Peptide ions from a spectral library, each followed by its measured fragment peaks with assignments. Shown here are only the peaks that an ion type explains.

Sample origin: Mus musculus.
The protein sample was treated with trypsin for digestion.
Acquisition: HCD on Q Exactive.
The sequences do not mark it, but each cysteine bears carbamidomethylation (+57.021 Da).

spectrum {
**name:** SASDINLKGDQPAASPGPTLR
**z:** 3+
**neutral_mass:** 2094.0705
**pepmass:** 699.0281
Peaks
1) 159.08:43.0 <b2>
2) 169.10:35.9 <int PA>
3) 175.12:66.7 <y1>
4) 197.13:11.9 <int TL-H2O>
5) 199.11:7.7 <int PT>
6) 201.12:22.2 <int DI-CO>
7) 215.14:8.8 <int TL>
8) 228.13:15.4 <int IN>
9) 229.12:9.2 <int DI>
10) 230.11:6.8 <int AAS>
11) 240.13:15.3 <int PAA>
12) 256.13:7.7 <int ASP>
13) 320.69:12.0 <y6++>
14) 327.16:8.6 <int PAAS>
15) 361.13:8.9 <b4>
16) 429.21:9.3 <int KGDQ>
17) 483.77:10.0 <y10++>
18) 486.30:12.2 <y4>
19) 538.79:8.2 <y11-H2O++>
20) 543.32:24.9 <y5>
21) 640.38:100.0 <y6>
22) 689.36:13.4 <y14-NH3++>
23) 727.41:99.4 <y7>
24) 798.45:79.7 <y8>
25) 869.47:25.1 <y9>
26) 925.49:10.1 <y18++>
27) 960.00:10.7 <y19-H2O++>
28) 966.53:66.2 <y10>
29) 1129.55:28.5 <b11>
30) 1266.63:12.0 <y13>
}
Posterior probability: 0.99

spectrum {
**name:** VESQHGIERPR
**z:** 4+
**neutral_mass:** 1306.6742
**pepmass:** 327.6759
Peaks
1) 101.07:22.4 <immonium Q>
2) 102.05:28.1 <immonium E>
3) 110.07:94.7 <immonium H>
4) 112.09:13.5 <immonium R-NH3>
5) 157.11:4.2 <y1-H2O>
6) 158.09:7.4 <y1-NH3>
7) 175.12:38.3 <y1>
8) 201.12:21.5 <a2>
9) 214.64:12.3 <y3++>
10) 229.12:4.4 <b2>
11) 272.17:22.9 <y2>
12) 288.83:17.1 <y7+++>
13) 364.21:100.0 <y6++>
14) 411.24:4.0 <y3-NH3>
15) 424.23:10.0 <y7-NH3++>
16) 432.74:87.2 <y7++>
17) 488.26:27.9 <y8-NH3++>
18) 496.77:8.5 <y8++>
19) 540.29:31.4 <y9++>
20) 710.39:11.1 <y6-NH3>
21) 727.41:10.8 <y6>
}
Posterior probability: 0.99

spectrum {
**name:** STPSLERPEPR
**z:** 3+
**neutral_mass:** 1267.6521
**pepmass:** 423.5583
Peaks
1) 102.05:14.1 <immonium E>
2) 112.09:11.8 <immonium R-NH3>
3) 158.09:16.5 <y1-NH3>
4) 161.09:35.0 <a2>
5) 175.12:100.0 <y1>
6) 189.09:27.1 <b2>
7) 272.17:87.2 <y2>
8) 360.86:27.4 <y9+++>
9) 448.75:13.4 <y7++>
10) 492.26:62.4 <y8++>
11) 498.27:10.2 <y4>
12) 532.28:7.9 <y9-NH3++>
13) 540.79:83.1 <y9++>
}
Posterior probability: 0.99

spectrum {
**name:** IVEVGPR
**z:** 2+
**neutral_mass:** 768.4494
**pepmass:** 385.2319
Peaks
1) 70.07:16.9 <immonium P>
2) 72.08:30.7 <immonium V>
3) 84.04:6.2 <immonium E-H2O>
4) 86.10:100.0 <immonium L/I>
5) 102.05:4.2 <immonium E>
6) 112.09:4.0 <immonium R-NH3>
7) 158.09:3.1 <y1-NH3>
8) 175.12:16.0 <y1>
9) 185.16:35.8 <a2>
10) 201.12:5.0 <int VE-CO>
11) 213.16:9.9 <b2>
12) 229.12:4.1 <int VE>
13) 255.14:4.0 <y2-NH3>
14) 272.17:2.7 <y2>
15) 312.16:5.1 <y3-NH3>
16) 329.19:7.2 <y3>
17) 342.20:1.2 <b3>
18) 411.23:1.0 <y4-NH3>
19) 428.26:13.9 <y4>
20) 539.29:3.6 <y5-H2O>
21) 557.30:38.0 <y5>
22) 656.37:10.4 <y6>
}
Posterior probability: 0.99

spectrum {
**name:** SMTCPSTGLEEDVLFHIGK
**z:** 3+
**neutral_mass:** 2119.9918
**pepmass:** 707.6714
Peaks
1) 147.11:12.3 <y1>
2) 157.10:9.7 <int PS-CO>
3) 167.08:9.8 <int PS-H2O>
4) 185.09:20.6 <int PS>
5) 191.08:100.0 <a2>
6) 204.13:34.7 <y2>
7) 219.08:71.6 <b2>
8) 234.09:14.6 <int TC-CO>
9) 251.15:14.4 <int HI>
10) 262.08:34.5 <int TC>
11) 285.13:8.1 <int FH>
12) 302.12:20.1 <b3-H2O>
13) 317.22:38.1 <y3>
14) 320.12:23.6 <b3>
15) 343.16:9.1 <int PSTG>
16) 398.22:23.4 <int LFH>
17) 454.28:53.3 <y4>
18) 456.24:15.3 <int PSTGL>
19) 462.15:10.4 <b4-H2O>
20) 585.29:12.3 <y10-NH3++>
21) 601.34:41.9 <y5>
22) 714.43:48.1 <y6>
23) 729.38:9.5 <y13++>
24) 804.30:9.1 <b8-H2O>
25) 812.42:8.4 <y15-H2O++>
26) 813.50:20.9 <y7>
27) 821.43:54.2 <y15++>
28) 1057.57:32.9 <y9>
29) 1186.60:39.3 <y10>
30) 1299.68:8.8 <y11>
31) 1356.71:22.2 <y12>
32) 1457.75:17.2 <y13>
33) 1544.79:9.4 <y14>
34) 1641.84:19.2 <y15>
}
Posterior probability: 0.99